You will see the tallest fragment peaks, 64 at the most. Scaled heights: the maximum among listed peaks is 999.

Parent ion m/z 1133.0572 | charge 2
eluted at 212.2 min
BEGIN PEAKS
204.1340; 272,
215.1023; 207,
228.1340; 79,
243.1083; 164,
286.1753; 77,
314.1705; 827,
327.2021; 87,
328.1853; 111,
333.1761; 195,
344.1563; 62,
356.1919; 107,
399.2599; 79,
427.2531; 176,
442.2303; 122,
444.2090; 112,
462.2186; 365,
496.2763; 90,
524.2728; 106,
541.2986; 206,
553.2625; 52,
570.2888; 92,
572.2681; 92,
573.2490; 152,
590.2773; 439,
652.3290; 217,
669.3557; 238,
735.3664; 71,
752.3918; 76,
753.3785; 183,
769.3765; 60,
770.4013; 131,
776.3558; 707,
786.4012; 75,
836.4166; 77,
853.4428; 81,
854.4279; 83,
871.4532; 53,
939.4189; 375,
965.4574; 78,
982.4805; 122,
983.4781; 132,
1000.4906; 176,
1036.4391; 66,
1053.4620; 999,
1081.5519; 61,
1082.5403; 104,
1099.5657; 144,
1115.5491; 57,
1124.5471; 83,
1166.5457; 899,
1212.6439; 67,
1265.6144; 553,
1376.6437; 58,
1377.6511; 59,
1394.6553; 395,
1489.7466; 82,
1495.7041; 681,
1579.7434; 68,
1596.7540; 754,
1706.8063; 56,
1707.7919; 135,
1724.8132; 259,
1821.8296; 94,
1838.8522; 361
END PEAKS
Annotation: y2 = 204.1340; y3 = 333.1761; y4 = 462.2186; y5 = 590.2773; y6 = 776.3558; y7 = 939.4189; y8 = 1053.4620; y9 = 1166.5457; y10 = 1265.6144; y11 = 1394.6553; y12 = 1495.7041; y13 = 1596.7540; y14 = 1724.8132; y15 = 1838.8522; b2 = 215.1023; b3 = 314.1705; b4 = 427.2531; b5 = 541.2986; b6 = 669.3557; b7 = 770.4013; b8 = 871.4532; b9 = 1000.4906; b10 = 1099.5657; b11 = 1212.6439; b13 = 1489.7466; y4-H2O = 444.2090; y5-H2O = 572.2681; y5-NH3 = 573.2490; y8-NH3 = 1036.4391; y11-H2O = 1376.6437; y14-H2O = 1706.8063; y14-NH3 = 1707.7919; y15-NH3 = 1821.8296; b5-NH3 = 524.2728; b6-NH3 = 652.3290; b7-H2O = 752.3918; b7-NH3 = 753.3785; b8-H2O = 853.4428; b8-NH3 = 854.4279; b9-H2O = 982.4805; b10-H2O = 1081.5519; b10-NH3 = 1082.5403; a3 = 286.1753; a4 = 399.2599; precursor-NH3++ = 1124.5471; int. LN = 228.1340; int. NQ = 243.1083; int. VLN = 327.2021; int. DVL = 328.1853; int. NQT = 344.1563; int. LNQ = 356.1919; int. DVLN = 442.2303; b9-H2O isotope = 983.4781; y11-H2O isotope = 1377.6511
Best candidate: VDVLNQTTEVINYWQEEGK
Conf.: secure, 99%
PTMs: none
Formula: C100H153N25O35
Calculated mass: 2264.0961 Da
Error: +1.7 ppm
Share of listed intensity explained: 95%
Cleavages seen: 16 of 18
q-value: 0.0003
Order not shown by the fragments: V1-D2, G18-K19

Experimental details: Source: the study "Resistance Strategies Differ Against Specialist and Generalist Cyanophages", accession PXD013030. The sample: organism: Synechococcus; treatment: cyanophage infection. The proteins had been digested by trypsin. Instrument: Q Exactive, HCD.